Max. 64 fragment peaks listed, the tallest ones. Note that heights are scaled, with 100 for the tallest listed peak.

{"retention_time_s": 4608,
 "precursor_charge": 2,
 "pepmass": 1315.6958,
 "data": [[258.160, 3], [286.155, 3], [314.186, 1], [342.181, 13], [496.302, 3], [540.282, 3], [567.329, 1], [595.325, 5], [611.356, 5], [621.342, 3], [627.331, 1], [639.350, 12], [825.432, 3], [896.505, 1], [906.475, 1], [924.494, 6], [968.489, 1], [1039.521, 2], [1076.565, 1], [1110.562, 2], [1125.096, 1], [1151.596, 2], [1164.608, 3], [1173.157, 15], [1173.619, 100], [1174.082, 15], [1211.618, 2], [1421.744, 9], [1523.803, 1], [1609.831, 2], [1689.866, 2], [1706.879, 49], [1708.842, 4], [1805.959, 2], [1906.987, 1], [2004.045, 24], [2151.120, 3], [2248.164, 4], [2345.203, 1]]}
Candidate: WVPPFPTVPSTPLTAAQQSEHALR
Match probability: 99%
Alternatives: none found
PTMs: none
Calculated monoisotopic mass: 2629.3653 Da
Precursor error: +4.5 ppm
Bonds covered: 14 of 23
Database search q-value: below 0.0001
Protein match: FAD dependent oxidoreductase domain-containing protein (SMACR_02862, A0A8S8ZS38)
Protein's organism: Sordaria macrospora
Measured neutral mass: 2629.377 Da
Interpreted peaks: 258.160 [a2+] | 286.155 [b2+] | 342.181 [internal-PPF] | 496.302 [y4+] | 540.282 [internal-PPFPT] | 627.331 [b5+] | 639.350 [internal-PPFPTV] | 825.432 [b7+] | 896.505 [a8+] | 906.475 [b8-H2O+] | 924.494 [b8+] | 968.489 [y8+] | 1039.521 [y9+] | 1110.562 [y10+] | 1164.608 [y22-NH3++] | 1211.618 [y11+] | 1421.744 [y13+] | 1609.831 [y15+] | 1689.866 [y16-NH3+] | 1706.879 [y16+] | 1805.959 [y17+] | 1906.987 [y18+] | 2004.045 [y19+] | 2151.120 [y20+] | 2248.164 [y21+] | 2345.203 [y22+]

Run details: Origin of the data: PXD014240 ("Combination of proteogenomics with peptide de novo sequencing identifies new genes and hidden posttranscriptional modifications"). Species: Sordaria macrospora. The sample: strain: R19027 (wild type); genotype: wild type; genome: PRJNA391581; material: mycelium; time: 7 days; medium: BMM liquid medium; method: trypsin digestion, pH 8. The peptides result from digestion with trypsin.